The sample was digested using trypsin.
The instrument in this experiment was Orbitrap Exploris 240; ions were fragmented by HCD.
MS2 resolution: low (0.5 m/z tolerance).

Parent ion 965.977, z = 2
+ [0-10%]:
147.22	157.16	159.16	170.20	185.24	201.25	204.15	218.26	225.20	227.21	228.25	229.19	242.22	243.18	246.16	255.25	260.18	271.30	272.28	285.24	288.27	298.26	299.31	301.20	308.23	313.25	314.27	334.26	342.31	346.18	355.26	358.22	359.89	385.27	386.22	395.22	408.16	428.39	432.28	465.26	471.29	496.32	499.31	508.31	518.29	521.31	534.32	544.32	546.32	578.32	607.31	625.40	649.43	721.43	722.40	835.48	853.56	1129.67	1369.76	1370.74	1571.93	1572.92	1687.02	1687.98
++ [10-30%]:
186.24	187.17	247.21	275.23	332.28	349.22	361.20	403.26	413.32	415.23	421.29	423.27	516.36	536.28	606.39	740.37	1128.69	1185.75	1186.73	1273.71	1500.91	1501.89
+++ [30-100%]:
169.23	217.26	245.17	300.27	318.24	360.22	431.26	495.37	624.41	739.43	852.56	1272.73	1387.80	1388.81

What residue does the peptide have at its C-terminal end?
Lysine (K)

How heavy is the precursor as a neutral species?
1929.939 Da [(m/z − 1.00728) × 2].

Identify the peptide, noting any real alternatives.
LMDAIDSGYLIDEYGKK, probability 0.99

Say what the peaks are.
y1 at 147.22; a2 at 217.26; b2-18 at 227.21; b2 at 245.17; y2 at 275.23; y3 at 332.28; b3-18 at 342.31; b3 at 360.22; b3 13C at 361.20; a4 at 403.26; b4-18 at 413.32; b4 at 431.26; b4 13C at 432.28; y4 at 495.37; y4 13C at 496.32; a5 at 516.36; b5 at 544.32; y5-18 at 606.39; y5 at 624.41; y5 13C at 625.40; y6-18 at 721.43; y6-17 at 722.40; y6 at 739.43; y6 13C at 740.37; y7-17 at 835.48; y7 at 852.56; y7 13C at 853.56; y9 at 1128.69; y9 13C at 1129.67; y10 at 1185.75; y10 13C at 1186.73; y11 at 1272.73; y11 13C at 1273.71; y12-18 at 1369.76; y12-17 at 1370.74; y12 at 1387.80; y12 13C at 1388.81; y13 at 1500.91; y13 13C at 1501.89; y14 at 1571.93; y14 13C at 1572.92; y15 at 1687.02; y15 13C at 1687.98

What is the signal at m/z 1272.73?
m/z 1272.73 corresponds to y11, i.e. the last 11 residues (SGYLIDEYGKK), charge 1+.